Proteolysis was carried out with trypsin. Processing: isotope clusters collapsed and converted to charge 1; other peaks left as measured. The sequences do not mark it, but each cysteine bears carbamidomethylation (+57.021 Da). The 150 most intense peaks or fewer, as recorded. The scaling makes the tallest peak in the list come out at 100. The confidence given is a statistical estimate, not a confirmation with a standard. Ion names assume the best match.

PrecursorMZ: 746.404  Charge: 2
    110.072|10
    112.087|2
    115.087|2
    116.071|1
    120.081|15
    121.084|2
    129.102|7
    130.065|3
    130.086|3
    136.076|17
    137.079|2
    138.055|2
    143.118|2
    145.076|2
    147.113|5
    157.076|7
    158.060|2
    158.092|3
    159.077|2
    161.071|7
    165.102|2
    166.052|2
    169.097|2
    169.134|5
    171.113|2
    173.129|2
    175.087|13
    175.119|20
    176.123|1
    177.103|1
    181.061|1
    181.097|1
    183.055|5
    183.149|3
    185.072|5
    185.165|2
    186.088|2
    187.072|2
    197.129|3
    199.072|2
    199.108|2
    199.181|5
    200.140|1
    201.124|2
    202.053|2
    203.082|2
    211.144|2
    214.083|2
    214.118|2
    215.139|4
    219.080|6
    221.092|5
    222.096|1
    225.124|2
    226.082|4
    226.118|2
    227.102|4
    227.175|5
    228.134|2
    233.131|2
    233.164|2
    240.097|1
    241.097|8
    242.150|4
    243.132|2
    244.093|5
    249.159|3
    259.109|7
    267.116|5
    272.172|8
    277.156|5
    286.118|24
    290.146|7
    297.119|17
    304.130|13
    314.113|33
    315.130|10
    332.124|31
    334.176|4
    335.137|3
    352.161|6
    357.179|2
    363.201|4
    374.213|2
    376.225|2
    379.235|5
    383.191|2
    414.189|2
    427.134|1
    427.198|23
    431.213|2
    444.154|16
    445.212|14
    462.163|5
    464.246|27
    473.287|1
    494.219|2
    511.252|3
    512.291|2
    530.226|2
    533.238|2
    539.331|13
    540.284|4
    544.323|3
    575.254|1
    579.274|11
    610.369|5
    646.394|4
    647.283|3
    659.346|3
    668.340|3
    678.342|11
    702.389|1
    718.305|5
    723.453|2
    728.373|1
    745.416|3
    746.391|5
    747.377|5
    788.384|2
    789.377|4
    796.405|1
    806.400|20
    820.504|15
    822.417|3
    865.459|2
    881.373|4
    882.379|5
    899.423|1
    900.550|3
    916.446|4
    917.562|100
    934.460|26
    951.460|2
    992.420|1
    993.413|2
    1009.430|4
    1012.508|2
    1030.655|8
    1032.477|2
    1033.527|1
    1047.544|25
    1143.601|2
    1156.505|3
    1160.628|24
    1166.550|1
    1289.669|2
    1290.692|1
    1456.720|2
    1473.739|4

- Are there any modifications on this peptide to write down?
  Yes. Modification(s): oxidation on M4.

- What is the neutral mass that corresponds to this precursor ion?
  It comes to 1490.793 Da, via (m/z − 1.00728) × 2.

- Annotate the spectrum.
  y1	175.119
y2	272.172
y5	539.331
y6	610.369
y7	723.453
y8	820.504
y9	917.562
b2	244.093
b3	315.130
b4	462.163
b5	575.254
y1-NH3	158.092
b2-H2O	226.082
b3-H2O	297.119
b4-H2O	444.154
b5-CH4SO	511.252
int(PPLA)	379.235
immonium R-NH3	112.087
y1 iso1	176.123

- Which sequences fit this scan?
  {"ENAM[+15.9949]LPPLAPAVPR": "99%"}

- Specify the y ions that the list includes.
  y1, y2, y5, y6, y7, y8 and y9.

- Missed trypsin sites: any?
  No missed cleavages.

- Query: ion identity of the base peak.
  At m/z 917.562 the ion is y9, which denotes the last 9 residues (PPLAPAVPR), charge 1+.